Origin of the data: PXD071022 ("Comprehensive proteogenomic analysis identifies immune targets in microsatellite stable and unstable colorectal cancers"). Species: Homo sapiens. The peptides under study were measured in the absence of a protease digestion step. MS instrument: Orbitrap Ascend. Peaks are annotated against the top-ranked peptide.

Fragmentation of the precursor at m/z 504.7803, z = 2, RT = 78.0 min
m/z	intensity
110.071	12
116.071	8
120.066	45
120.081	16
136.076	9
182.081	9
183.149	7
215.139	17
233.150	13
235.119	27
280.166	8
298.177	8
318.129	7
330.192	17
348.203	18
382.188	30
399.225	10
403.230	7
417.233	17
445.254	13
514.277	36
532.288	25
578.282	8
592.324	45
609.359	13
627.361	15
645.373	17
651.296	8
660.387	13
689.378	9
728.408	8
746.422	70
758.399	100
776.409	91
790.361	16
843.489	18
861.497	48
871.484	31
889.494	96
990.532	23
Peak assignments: 120.066 (y1), 233.150 (y2), 417.233 (y4), 382.188 (b3), 592.324 (b5), 689.378 (b6), 776.409 (b7), 889.494 (b8), 445.254 (b8++), 215.139 (y2-H2O), 399.225 (y4-H2O), 609.359 (y6-H2O), 746.422 (y7-H2O), 758.399 (b7-H2O), 871.484 (b8-H2O), 861.497 (a8), 235.119 (internal PH), 280.166 (internal LPS-H2O), 298.177 (internal LPS), 348.203 (internal HPL), 110.071 (imm(H)), 120.081 (imm(F))
Peptide candidates:
* FPHPLPSLT 99%
Modified residues: none
Monoisotopic mass: 1007.5440 Da
Mass error: +2.0 ppm
Share of listed intensity explained: 75%
Backbone bonds with an ion: 5 of 8
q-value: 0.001
Order taken from the database: F1-H3, P4-L5